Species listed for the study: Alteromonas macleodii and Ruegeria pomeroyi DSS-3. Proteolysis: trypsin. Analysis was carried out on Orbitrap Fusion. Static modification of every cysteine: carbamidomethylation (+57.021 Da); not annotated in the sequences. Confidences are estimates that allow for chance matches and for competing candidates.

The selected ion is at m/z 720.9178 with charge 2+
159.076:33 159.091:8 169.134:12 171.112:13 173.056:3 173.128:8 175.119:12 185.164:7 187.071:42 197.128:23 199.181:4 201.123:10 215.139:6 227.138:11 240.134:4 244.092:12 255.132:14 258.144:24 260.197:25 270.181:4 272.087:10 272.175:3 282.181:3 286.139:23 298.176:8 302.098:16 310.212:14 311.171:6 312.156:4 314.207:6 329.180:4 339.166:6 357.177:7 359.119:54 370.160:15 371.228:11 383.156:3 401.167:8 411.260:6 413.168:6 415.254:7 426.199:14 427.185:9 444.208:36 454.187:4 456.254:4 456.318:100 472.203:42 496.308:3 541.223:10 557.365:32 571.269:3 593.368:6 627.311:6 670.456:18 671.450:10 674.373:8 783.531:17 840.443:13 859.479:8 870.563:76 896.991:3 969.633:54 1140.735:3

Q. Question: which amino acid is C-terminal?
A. Lysine, i.e. K.

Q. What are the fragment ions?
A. {"456.318": "y4", "870.563": "y8", "969.633": "y9", "359.119": "b4", "187.071": "b2", "472.203": "b5", "444.208": "a5", "159.076": "a2", "557.365": "y5", "260.197": "y2", "197.128": "int PV", "286.139": "int DGL", "783.531": "y7", "302.098": "b3", "310.212": "int PVI", "171.112": "int GL", "244.092": "int ADG", "169.134": "int PV-CO", "201.123": "int SL", "298.176": "int TPV", "173.128": "int SL-CO", "415.254": "int SLLT", "357.177": "int ADGL", "215.139": "int LT", "314.207": "int SLL", "411.260": "int LTPV", "454.187": "b5-H2O", "270.181": "int GLV", "571.269": "b6", "173.056": "int DG"}

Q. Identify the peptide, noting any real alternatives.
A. DADGLVSLLTPVIK (confidence 99%)

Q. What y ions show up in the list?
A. y2, y4, y5, y7, y8 and y9.